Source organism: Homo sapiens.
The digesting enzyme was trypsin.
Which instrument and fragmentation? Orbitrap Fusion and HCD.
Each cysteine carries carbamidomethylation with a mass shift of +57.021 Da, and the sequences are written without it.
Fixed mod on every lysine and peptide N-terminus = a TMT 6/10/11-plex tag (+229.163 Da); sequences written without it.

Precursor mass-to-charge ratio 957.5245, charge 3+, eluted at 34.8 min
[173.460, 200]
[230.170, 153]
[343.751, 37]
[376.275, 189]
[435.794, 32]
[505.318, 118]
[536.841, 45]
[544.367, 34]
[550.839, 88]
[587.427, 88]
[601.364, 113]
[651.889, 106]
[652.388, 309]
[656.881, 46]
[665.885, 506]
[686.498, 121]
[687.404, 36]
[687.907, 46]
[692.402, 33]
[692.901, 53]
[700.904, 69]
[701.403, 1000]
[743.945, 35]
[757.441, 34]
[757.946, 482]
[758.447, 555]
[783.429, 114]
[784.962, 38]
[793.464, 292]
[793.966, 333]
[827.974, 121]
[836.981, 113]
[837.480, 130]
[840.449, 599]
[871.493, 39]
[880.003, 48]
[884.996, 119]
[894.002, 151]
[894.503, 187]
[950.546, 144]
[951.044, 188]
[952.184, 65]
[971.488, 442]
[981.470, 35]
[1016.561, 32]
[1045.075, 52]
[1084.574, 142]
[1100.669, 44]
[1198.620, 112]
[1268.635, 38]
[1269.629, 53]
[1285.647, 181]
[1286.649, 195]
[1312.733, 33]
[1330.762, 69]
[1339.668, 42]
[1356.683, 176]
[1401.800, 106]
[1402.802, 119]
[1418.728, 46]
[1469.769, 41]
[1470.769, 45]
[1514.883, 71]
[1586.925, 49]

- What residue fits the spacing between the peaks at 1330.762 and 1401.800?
  Observed difference: 71.038. Matching residue: alanine (A). Residue mass: 71.037.

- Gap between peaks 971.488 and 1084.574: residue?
  Peak-to-peak difference 113.086; matches leucine or isoleucine (L/I), residue mass 113.084.

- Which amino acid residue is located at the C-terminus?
  Lysine (K).

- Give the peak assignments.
  376.275 y1 +K; 505.318 y2 +E; 652.388 y3 +F; 783.429 y4 +M; 840.449 y5 +G; 971.488 y6 +M; 1084.574 y7 +L; 1198.620 y8 +N; 1285.647 y9 +S; 1356.683 y10 +A; 1469.769 y11 +L; 587.427 b1 +K; 686.498 b2 +V; 343.751 b2^2; 435.794 b4^2 +PS; 1100.669 b6 +TE; 550.839 b6^2; 601.364 b7^2 +T; 1330.762 b8 +E; 665.885 b8^2; 1401.800 b9 +A; 701.403 b9^2; 1514.883 b10 +L; 757.946 b10^2; 793.464 b11^2 +A; 836.981 b12^2 +S; 894.002 b13^2 +N; 950.546 b14^2 +L; 1339.668 y10-NH3; 656.881 b8-H2O^2; 692.402 b9-H2O^2; 827.974 b12-H2O^2; 884.996 b13-H2O^2; 230.170 whole tag; 692.901 b9-H2O^2+i; 758.447 b10^2+i; 793.966 b11^2+i; 837.480 b12^2+i; 894.503 b13^2+i; 951.044 b14^2+i; 1286.649 y9+i; 1402.802 b9+i; 1470.769 y11+i

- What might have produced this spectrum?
  KVPSTETEALASNLMGMFEK (very high, 99%)